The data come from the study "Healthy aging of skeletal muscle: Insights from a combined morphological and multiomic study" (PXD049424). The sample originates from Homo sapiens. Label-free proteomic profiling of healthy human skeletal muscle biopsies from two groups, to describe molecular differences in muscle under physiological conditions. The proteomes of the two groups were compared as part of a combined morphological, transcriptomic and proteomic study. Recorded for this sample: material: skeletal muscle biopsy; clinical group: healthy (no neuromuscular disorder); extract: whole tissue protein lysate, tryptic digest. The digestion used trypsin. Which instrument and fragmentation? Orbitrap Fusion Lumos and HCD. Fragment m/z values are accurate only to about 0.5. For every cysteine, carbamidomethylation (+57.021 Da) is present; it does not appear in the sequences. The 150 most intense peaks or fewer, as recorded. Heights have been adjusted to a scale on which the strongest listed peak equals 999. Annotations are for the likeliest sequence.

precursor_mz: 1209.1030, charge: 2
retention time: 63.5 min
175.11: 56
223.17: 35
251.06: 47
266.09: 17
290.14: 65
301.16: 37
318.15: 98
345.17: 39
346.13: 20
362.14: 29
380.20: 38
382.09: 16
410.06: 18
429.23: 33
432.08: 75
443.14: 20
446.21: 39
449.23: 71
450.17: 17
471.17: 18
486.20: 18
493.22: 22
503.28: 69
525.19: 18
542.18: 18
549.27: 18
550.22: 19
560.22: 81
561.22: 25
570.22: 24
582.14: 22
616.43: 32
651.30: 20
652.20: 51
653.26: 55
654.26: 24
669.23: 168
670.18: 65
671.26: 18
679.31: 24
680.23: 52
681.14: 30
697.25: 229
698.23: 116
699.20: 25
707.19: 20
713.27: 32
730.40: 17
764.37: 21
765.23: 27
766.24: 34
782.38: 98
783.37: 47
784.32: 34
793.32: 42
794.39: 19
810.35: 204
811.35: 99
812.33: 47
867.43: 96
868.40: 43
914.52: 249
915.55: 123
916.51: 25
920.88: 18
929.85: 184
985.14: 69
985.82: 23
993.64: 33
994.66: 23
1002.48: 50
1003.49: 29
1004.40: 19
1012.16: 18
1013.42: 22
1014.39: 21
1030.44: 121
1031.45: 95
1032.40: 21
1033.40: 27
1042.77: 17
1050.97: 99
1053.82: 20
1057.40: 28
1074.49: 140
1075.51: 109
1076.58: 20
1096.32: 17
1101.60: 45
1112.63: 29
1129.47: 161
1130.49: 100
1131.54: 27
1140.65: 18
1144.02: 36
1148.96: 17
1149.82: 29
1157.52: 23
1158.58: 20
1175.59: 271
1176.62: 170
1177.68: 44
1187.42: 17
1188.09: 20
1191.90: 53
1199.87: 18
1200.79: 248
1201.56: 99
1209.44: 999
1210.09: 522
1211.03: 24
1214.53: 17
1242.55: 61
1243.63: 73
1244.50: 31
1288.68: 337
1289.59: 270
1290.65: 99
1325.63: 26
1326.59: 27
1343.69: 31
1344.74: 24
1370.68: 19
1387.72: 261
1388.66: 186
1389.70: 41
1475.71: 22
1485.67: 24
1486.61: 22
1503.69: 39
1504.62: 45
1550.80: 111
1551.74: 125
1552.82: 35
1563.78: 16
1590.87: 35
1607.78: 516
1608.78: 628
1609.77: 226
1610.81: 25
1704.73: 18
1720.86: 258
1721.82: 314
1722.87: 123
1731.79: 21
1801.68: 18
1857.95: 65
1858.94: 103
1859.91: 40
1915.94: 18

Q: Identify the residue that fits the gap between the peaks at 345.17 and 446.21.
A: For a gap of 101.04, the match is threonine (T), with residue mass 101.05.

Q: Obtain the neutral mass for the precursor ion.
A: Neutral mass = 2 × (m/z − 1.00728) = 2416.191 Da.

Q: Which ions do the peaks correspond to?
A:
- y1, 175.11
- y3, 345.17
- y4, 446.21
- y5, 503.28
- y6, 616.43
- y7, 730.40
- y9, 914.52
- y10, 1074.49
- y11, 1175.59
- y12, 1288.68
- y13, 1387.72
- y14, 1550.80
- y15, 1607.78
- y16, 1720.86
- y17, 1857.95
- b2, 318.15
- b3, 432.08
- b4, 560.22
- b5, 697.25
- b6, 810.35
- b7, 867.43
- b8, 1030.44
- b9, 1129.47
- b10, 1242.55
- b11, 1343.69
- b12, 1503.69
- y4-NH3, 429.23
- y5-NH3, 486.20
- y11-H2O, 1157.52
- y13-NH3, 1370.68
- y15-NH3, 1590.87
- b4-H2O, 542.18
- b5-H2O, 679.31
- b5-NH3, 680.23
- b6-NH3, 793.32
- b8-NH3, 1013.42
- b11-H2O, 1325.63
- b11-NH3, 1326.59
- b12-H2O, 1485.67
- a2, 290.14
- a5, 669.23
- a6, 782.38
- a8, 1002.48
- a9, 1101.60
- a12, 1475.71
- b4 M+1, 561.22
- b5-NH3 M+1, 681.14
- b5 M+1, 698.23
- b6-NH3 M+1, 794.39
- b6 M+1, 811.35
- b7 M+1, 868.40
- y9 M+1, 915.55
- b8 M+1, 1031.45
- y10 M+1, 1075.51
- b9 M+1, 1130.49
- y11 M+1, 1176.62
- y12 M+1, 1289.59
- b11 M+1, 1344.74
- y13 M+1, 1388.66
- b12 M+1, 1504.62
- y14 M+1, 1551.74
- y15 M+1, 1608.78
- y16 M+1, 1721.82

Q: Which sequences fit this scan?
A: MWNQHLGYVLTCPSNLGTGLR
Match confidence: confident, 99%

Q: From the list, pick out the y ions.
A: y1, y3, y4, y5, y6, y7, y9, y10, y11, y12, y13, y14, y15, y16 and y17.

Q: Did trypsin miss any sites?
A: None were missed.